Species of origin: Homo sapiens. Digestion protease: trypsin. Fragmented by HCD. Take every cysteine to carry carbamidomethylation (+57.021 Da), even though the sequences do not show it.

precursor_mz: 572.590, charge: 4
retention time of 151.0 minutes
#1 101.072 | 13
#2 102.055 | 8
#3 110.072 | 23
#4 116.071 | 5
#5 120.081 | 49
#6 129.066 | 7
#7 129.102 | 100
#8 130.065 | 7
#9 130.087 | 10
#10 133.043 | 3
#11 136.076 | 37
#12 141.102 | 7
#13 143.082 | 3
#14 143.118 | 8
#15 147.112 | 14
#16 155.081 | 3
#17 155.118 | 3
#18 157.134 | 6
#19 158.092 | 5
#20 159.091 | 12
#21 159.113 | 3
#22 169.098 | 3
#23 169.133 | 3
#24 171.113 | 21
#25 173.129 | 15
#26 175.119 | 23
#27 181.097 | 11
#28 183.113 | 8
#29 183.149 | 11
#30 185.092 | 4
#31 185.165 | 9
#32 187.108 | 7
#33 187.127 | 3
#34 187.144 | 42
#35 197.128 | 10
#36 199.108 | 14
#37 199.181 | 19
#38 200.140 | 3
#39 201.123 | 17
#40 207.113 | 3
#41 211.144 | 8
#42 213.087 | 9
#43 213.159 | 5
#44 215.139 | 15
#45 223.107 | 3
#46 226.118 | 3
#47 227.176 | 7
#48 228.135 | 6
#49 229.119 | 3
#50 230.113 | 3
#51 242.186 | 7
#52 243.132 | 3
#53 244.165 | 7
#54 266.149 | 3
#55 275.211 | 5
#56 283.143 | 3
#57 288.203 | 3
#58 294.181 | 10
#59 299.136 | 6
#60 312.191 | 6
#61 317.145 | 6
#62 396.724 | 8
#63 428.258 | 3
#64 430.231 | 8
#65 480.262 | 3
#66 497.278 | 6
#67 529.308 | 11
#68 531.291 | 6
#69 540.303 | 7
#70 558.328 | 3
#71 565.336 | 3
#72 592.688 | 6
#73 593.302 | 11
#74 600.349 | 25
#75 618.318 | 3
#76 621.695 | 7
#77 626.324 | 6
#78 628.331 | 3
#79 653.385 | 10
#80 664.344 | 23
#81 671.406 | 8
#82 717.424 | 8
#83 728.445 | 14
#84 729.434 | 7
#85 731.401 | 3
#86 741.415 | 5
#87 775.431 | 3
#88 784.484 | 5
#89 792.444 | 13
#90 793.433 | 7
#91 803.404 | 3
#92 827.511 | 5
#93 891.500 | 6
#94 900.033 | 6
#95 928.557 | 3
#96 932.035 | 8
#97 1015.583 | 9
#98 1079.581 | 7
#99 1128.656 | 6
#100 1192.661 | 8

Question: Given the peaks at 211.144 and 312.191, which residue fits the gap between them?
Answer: Between the peaks lies a gap of 101.047, matching threonine (T), for which the residue mass is 101.048.

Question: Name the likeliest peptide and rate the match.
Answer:
1. IPTISTQLKILSTVKATM[Oxidation]LGR (prob. 99%)

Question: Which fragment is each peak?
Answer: immonium Q 101.072, y(1)-NH3 158.092, y(1) 175.119, a(2) 183.149, b(2) 211.144, b(3)-H2O 294.181, STQ-H2O internal 299.136, b(3) 312.191, STQ internal 317.145, y(7)(2+) 396.724, ISTQ internal 430.231, y(5)-CH4SO 529.308, y(10)-H2O(2+) 531.291, y(10)(2+) 540.303, y(16)(3+) 592.688, y(5) 593.302, y(6)-CH4SO 600.349, y(17)(3+) 621.695, PTISTQ internal 628.331, y(12)(2+) 653.385, y(6) 664.344, y(13)(2+) 717.424, y(7)-CH4SO 728.445, b(7) 741.415, y(7) 792.444, y(8)-CH4SO 827.511, y(8) 891.500, y(9)-CH4SO 928.557, y(17)(2+) 932.035, y(10)-CH4SO 1015.583, y(10) 1079.581, y(11) 1192.661